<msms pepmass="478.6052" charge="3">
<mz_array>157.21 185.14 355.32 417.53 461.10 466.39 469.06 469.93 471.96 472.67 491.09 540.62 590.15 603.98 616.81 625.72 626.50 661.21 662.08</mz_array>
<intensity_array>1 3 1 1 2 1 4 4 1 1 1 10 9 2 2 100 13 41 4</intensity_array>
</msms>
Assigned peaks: b2 = 185.14, y8(2+) = 540.62, y9(2+) = 590.15, y10(2+) = 625.72, y11(2+) = 661.21
Likeliest peptide: IAAVVQHEWRPK
How sure: probable
Modifications: none; Molecular formula: C66H104N20O16; Monoisotopic mass: 1432.7939 Da; Error: -0.1 ppm; Intensity explained: 81%; Precursor neutral mass: 1432.794 Da; Residues whose order the peaks leave open: V5-K12

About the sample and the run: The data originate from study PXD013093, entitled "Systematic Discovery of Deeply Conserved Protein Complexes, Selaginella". The sample material stems from Selaginella moellendorffii. Experimental condition: run type: fraction series; material: green tissue; extract: native protein extract, size exclusion chromatography; fraction: SEC fraction 06. The sample was digested using trypsin. For these measurements the instrument was Orbitrap Fusion Lumos. The fragment scans are low resolution (about ±0.5 m/z).